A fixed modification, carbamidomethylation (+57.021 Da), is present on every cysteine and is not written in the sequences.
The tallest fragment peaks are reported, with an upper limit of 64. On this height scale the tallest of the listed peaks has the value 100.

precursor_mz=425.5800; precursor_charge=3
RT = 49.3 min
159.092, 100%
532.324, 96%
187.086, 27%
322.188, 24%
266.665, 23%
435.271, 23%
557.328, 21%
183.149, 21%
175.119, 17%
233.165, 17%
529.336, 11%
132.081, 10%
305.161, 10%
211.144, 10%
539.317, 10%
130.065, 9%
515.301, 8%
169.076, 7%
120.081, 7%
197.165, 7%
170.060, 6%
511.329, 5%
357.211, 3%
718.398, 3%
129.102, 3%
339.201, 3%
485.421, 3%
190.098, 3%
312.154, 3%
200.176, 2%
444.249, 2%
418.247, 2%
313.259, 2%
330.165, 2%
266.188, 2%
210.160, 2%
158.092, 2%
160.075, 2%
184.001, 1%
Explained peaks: 175.12 -> y1 +R; 322.19 -> y2 +F; 435.27 -> y3 +I; 532.32 -> y4 +P; 266.67 -> y4²⁺; 718.40 -> y5 +W; 357.21 -> b3 +KVE; 444.25 -> b4 +S; 557.33 -> b5 +L; 158.09 -> y1-NH3; 305.16 -> y2-NH3; 418.25 -> y3-NH3; 515.30 -> y4-NH3; 210.16 -> b2-H2O; 211.14 -> b2-NH3; 339.20 -> b3-H2O; 539.32 -> b5-H2O; 200.18 -> a2; 529.34 -> a5; 312.15 -> int(ESL-H2O); 330.17 -> int(ESL); 120.08 -> imm F; 159.09 -> imm W
Leading candidate: KVESLWPIFR (confident, 99%)
Modifications: none | Mass error: -0.1 ppm | Share of listed intensity explained: 75% | From protein: Protein BUD31 homolog (BUD31, P41223) | Residues: 42-51 | Species: Homo sapiens | Observed mass: 1273.718 Da | Residues the ladder does not order: K1-E3

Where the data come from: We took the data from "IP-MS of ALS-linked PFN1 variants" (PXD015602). Sample species: Homo sapiens. Sample conditions: extract: immunoprecipitation of PFN1. Cleaved with trypsin. These are HCD spectra acquired on Q Exactive.